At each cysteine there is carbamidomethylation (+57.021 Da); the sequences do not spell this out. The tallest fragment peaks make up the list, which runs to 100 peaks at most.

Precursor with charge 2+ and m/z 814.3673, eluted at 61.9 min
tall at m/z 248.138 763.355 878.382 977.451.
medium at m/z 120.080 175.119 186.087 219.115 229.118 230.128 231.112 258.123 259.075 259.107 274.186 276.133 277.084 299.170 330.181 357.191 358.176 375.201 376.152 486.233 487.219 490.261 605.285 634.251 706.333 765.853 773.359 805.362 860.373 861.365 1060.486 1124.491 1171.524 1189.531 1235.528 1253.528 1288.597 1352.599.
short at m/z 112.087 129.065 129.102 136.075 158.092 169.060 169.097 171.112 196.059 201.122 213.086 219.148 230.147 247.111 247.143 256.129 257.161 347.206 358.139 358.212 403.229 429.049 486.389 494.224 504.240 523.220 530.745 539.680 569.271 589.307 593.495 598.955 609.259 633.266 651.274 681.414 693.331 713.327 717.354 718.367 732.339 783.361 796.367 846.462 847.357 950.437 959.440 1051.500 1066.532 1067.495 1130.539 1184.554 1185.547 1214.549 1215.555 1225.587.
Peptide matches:
  QFVEM[Oxidation]VN[Deamidated]GTDSEVR | 0.99
Mods: oxidation on M5 and deamidation on N7; Elemental formula: C67H106N18O27S; Theoretical neutral mass: 1626.7196 Da; Mass error: +0.3 ppm; Explained intensity: 79%; Backbone bonds with an ion: 12 of 13; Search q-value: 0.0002
Identified fragments: 112.087 (imm R-NH3); 120.080 (imm F); 158.092 (y1-NH3); 175.119 (y1); 201.122 (internal VE-CO); 219.115 (internal M[Oxidation]V-CO); 219.148 (internal FV-CO); 229.118 (internal VE); 247.111 (internal M[Oxidation]V); 247.143 (internal FV); 248.138 (a2); 257.161 (y2-NH3); 258.123 (b2-H2O); 259.075 (internal EM[Oxidation]-H2O); 259.107 (b2-NH3); 274.186 (y2); 276.133 (b2); 277.084 (internal EM[Oxidation]); 347.206 (a3); 357.191 (b3-H2O); 358.139 (internal VEM[Oxidation]-H2O); 358.176 (b3-NH3); 375.201 (b3); 376.152 (internal VEM[Oxidation]); 403.229 (y3); 486.233 (b4-H2O); 487.219 (b4-NH3); 490.261 (y4); 504.240 (b4); 523.220 (internal FVEM[Oxidation]); 605.285 (y5); 633.266 (b5-H2O); 634.251 (b5-NH3); 651.274 (b5); 706.333 (y6); 732.339 (b6-H2O); 763.355 (y7); 805.362 (precursor-H2O++); 847.357 (b7-H2O); 860.373 (y8-H2O); 878.382 (y8); 959.440 (y9-H2O); 977.451 (y9); 1060.486 (y10-CH4SO); 1124.491 (y10); 1189.531 (y11-CH4SO); 1235.528 (y11-H2O); 1253.528 (y11); 1288.597 (y12-CH4SO); 1352.599 (y12)

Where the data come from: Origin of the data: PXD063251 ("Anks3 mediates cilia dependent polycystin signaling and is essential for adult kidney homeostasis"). The sample comes from Mus musculus. Conditions of this sample: strain: Pkd1 flox/flox; Pax8rtTA; TetOCre; material: primary kidney cell culture; extract: anti-Anks3 immunoprecipitate, 75 kDa gel band. Proteins were cut into peptides with trypsin. The measurements were made on Q Exactive Plus.